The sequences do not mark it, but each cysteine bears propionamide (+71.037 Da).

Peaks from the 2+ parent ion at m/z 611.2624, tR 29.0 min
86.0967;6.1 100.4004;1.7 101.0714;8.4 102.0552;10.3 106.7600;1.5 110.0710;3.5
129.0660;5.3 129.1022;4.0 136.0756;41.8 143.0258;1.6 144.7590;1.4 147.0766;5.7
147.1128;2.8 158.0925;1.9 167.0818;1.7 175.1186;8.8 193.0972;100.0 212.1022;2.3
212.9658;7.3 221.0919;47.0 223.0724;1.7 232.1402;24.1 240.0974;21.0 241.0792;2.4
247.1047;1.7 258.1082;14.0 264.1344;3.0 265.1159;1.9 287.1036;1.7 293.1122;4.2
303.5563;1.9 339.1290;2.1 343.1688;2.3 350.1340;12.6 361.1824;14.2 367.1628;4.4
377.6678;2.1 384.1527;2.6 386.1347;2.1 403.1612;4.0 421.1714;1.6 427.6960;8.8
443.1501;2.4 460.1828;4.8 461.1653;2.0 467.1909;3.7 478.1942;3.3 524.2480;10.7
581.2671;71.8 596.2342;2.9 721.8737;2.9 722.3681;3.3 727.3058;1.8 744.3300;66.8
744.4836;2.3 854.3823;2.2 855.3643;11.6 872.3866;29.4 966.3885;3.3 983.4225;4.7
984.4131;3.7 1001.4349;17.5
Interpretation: GYEQYGYEGR
Confidence: near certain, 99%
PTMs: none; Calculated mass: 1220.5098 Da; Mass error: +0.4 ppm; Bonds covered: 8 of 9; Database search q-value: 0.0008; Observed mass: 1220.510 Da
Fragment matches:
86.0967;6.1[unassigned] 100.4004;1.7[unassigned] 101.0714;8.4[Q immonium] 102.0552;10.3[E immonium] 106.7600;1.5[unassigned] 110.0710;3.5[unassigned]
129.0660;5.3[unassigned] 129.1022;4.0[unassigned] 136.0756;41.8[Y immonium] 143.0258;1.6[unassigned] 144.7590;1.4[unassigned] 147.0766;5.7[unassigned]
147.1128;2.8[unassigned] 158.0925;1.9[y1-NH3] 167.0818;1.7[unassigned] 175.1186;8.8[y1] 193.0972;100.0[a2] 212.1022;2.3[unassigned]
212.9658;7.3[unassigned] 221.0919;47.0[b2] 223.0724;1.7[unassigned] 232.1402;24.1[y2] 240.0974;21.0[internal-EQ-H2O] 241.0792;2.4[unassigned]
247.1047;1.7[unassigned] 258.1082;14.0[internal-EQ] 264.1344;3.0[unassigned] 265.1159;1.9[internal-YE-CO] 287.1036;1.7[unassigned] 293.1122;4.2[internal-YE]
303.5563;1.9[unassigned] 339.1290;2.1[unassigned] 343.1688;2.3[y3-H2O] 350.1340;12.6[b3] 361.1824;14.2[y3] 367.1628;4.4[unassigned]
377.6678;2.1[unassigned] 384.1527;2.6[internal-YGY] 386.1347;2.1[unassigned] 403.1612;4.0[internal-YEQ-H2O] 421.1714;1.6[internal-YEQ] 427.6960;8.8[y7-H2O++]
443.1501;2.4[unassigned] 460.1828;4.8[b4-H2O] 461.1653;2.0[b4-NH3] 467.1909;3.7[unassigned] 478.1942;3.3[b4] 524.2480;10.7[y4]
581.2671;71.8[y5] 596.2342;2.9[unassigned] 721.8737;2.9[unassigned] 722.3681;3.3[unassigned] 727.3058;1.8[y6-NH3] 744.3300;66.8[y6]
744.4836;2.3[unassigned] 854.3823;2.2[y7-H2O] 855.3643;11.6[y7-NH3] 872.3866;29.4[y7] 966.3885;3.3[unassigned] 983.4225;4.7[y8-H2O]
984.4131;3.7[y8-NH3] 1001.4349;17.5[y8]

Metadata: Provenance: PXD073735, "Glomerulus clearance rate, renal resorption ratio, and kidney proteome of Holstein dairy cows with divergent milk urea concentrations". The material is from Bos taurus. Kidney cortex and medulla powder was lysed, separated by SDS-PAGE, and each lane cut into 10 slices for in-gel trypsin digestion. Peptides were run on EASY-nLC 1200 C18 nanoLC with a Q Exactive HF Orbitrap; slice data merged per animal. Protein cleavage by trypsin. Measurements were performed with Q Exactive HF as the instrument.